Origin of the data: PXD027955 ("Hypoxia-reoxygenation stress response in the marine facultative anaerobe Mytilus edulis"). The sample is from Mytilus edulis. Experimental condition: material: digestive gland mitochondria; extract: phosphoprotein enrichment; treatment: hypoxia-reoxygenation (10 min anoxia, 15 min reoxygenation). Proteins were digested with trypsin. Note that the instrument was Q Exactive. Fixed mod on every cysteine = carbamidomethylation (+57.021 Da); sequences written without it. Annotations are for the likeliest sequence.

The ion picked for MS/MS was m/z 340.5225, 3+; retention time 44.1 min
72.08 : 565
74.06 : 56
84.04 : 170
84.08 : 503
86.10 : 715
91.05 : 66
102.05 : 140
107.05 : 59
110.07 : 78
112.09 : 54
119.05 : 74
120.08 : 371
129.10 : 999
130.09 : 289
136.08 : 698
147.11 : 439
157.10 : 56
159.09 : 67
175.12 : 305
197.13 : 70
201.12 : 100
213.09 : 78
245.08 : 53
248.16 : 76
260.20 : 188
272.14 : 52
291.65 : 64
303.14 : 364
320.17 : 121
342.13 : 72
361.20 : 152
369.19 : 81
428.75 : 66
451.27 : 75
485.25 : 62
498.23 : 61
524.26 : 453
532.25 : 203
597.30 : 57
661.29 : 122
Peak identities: 72.08 V immonium, 74.06 y1(2+), 84.04 E-H2O immonium, 84.08 K-NH3 immonium, 86.10 L/I immonium, 102.05 E immonium, 112.09 R-NH3 immonium, 129.10 y1-H2O, 130.09 y1-NH3, 136.08 Y immonium, 147.11 y1, 213.09 PD internal, 245.08 DE internal, 260.20 y2, 303.14 b2-NH3, 320.17 b2, 342.13 PDE internal, 369.19 RPD internal, 428.75 y7(2+), 498.23 RPDE internal, 532.25 b4, 661.29 b5
Interpretation: YRPDEVLK [0.99]
Formula: C46H74N12O14
Monoisotopic mass: 1018.5447 Da
Precursor error: +0.9 ppm
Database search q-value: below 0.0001
From protein: OAS (MEDL_30439, A0A8S3SF74)
Protein positions: 202-209
Taxon: Mytilus edulis
Precursor neutral mass: 1018.546 Da